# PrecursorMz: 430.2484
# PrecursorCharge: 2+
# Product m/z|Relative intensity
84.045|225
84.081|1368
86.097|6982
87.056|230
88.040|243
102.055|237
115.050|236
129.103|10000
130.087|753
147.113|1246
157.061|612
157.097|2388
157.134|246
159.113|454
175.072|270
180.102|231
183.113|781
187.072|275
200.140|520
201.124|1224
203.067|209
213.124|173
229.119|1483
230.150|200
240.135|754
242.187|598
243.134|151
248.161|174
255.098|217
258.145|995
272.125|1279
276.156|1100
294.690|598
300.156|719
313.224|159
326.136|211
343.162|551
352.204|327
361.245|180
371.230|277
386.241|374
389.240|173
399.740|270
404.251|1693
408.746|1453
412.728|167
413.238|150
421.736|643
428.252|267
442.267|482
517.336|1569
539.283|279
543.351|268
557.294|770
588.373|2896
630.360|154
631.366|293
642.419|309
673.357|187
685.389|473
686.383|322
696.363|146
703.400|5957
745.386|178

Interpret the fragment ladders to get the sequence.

The precursor appears at m/z 430.2484 with charge 2+; its neutral mass is 858.482 Da.

The y-ion series, read from the C-terminus, with a start of 19.018 (water plus a proton):
y1 147.113: +128.095 = K
y2 276.156: +129.043 = E
y3 404.251: +128.095 = K
y4 517.336: +113.085 = L/I
End of the y ladder to MH+: 342.15 = unidentified residues

b-ion ladder, read starting at the N-terminus, from a single proton (1.007):
b2 229.119: +228.112 = tentatively D + L/I, or E + V, or M + P, order unknown
b3 343.162: +114.043 = N

Reading, N- to C-terminus: (228.112 Da)NLKEK (unresolved stretches are given as masses). Leu and Ile weigh the same, so both are written L.

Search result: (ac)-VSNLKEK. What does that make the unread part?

228.112: (ac)-VS, 228.111 by calculation
Whole peptide: calculated 858.481 Da, measured 858.482.

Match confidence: high, 99%
Fragment assignments: 147.11 [y1]; 276.16 [y2]; 404.25 [y3]; 517.34 [y4]; 229.12 [b2]; 343.16 [b3]; 129.10 [y1-H2O]; 130.09 [y1-NH3]; 258.15 [y2-H2O]; 386.24 [y3-H2O]; 326.14 [b3-NH3]; 696.36 [b6-NH3]; 201.12 [a2]; 421.74 [parent-NH3(2+)]; 371.23 [LKE internal]; 84.05 [Imm-E-H2O]; 84.08 [Imm-K-NH3]; 86.10 [Imm-L/I]; 87.06 [Imm-N]; 102.06 [Imm-E]